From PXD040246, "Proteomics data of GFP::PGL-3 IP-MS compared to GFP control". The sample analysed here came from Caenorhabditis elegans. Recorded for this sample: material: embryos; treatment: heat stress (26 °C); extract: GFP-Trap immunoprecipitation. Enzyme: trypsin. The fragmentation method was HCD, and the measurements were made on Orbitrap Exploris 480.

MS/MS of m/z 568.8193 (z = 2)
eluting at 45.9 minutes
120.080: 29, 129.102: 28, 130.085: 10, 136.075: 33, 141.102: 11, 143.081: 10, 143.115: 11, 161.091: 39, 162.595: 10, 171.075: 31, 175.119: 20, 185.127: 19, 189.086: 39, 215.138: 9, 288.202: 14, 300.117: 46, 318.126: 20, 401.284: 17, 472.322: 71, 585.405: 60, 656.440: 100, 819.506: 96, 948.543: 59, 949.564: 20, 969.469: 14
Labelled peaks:
136.08  immonium Y
161.09  a2
171.08  b2-18
175.12  y1
185.13  int(AL)
189.09  b2
288.20  y2
300.12  b3-18
318.13  b3
401.28  y3
472.32  y4
585.41  y5
656.44  y6
819.51  y7
948.54  y8
Likeliest peptide: TSEYALAILR [high]
Chemical formula: C51H85N13O16
Monoisotopic mass: 1135.6237 Da
Precursor mass error: +0.3 ppm
Explained intensity: 81%
Source protein: Uncharacterized transporter slc-17.2 (C38C10.2, Q03567)
Position in protein: 134-143
Taxon: Caenorhabditis elegans
Observed mass: 1135.624 Da
Order not shown by the fragments: T1-S2